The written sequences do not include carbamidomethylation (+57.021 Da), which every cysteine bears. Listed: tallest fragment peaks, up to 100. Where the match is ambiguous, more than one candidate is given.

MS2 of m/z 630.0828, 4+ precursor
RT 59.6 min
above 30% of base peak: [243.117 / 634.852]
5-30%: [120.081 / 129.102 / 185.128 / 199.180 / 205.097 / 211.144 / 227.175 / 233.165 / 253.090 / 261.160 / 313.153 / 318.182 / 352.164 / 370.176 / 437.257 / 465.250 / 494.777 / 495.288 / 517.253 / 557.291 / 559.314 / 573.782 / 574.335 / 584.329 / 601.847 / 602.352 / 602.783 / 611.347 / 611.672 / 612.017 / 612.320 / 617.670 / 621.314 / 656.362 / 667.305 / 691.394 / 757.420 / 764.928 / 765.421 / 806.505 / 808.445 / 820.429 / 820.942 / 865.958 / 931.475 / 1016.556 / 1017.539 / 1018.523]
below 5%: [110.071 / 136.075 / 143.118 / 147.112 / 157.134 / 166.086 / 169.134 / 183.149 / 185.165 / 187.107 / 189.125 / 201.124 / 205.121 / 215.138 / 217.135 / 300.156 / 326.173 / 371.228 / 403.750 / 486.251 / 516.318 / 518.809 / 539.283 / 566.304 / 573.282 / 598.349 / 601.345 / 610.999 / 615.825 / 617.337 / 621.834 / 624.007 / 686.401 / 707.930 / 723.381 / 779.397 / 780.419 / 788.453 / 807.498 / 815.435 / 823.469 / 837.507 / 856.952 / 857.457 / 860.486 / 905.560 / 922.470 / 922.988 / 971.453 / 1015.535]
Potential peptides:
1. LADVSAVMDSFLTMMVPGRLHVK [99%]
Modified residues: none | Formula: C111H185N29O31S3 | Precursor mass error: +2.7 ppm | Share of listed intensity explained: 31% | Bond coverage: 15 of 22 | Observed mass: 2516.302 Da | Residues whose order the peaks leave open: L1-A2, V4-S5, P17-V22
Identified fragments:
634.85 y11^2
691.39 y12^2
120.08 imm(F)
865.96 y15^2
584.33 y10^2
931.48 y16^2
808.45 y14^2
806.51 y7
656.36 b7
621.31 y16^3
764.93 y13^2
557.29 b6
129.10 y1-H2O
185.13 b2
857.46 y15-NH3^2
518.81 y9^2
157.13 a2
971.45 b10-H2O
539.28 b6-H2O
110.07 imm(H)
922.47 y16-H2O^2
856.95 y15-H2O^2
300.16 b3
147.11 y1
403.75 y7^2
905.56 y8
486.25 b5

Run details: Sample conditions: run type: standard. Fragmented using HCD. Sample: chemically synthesised peptides.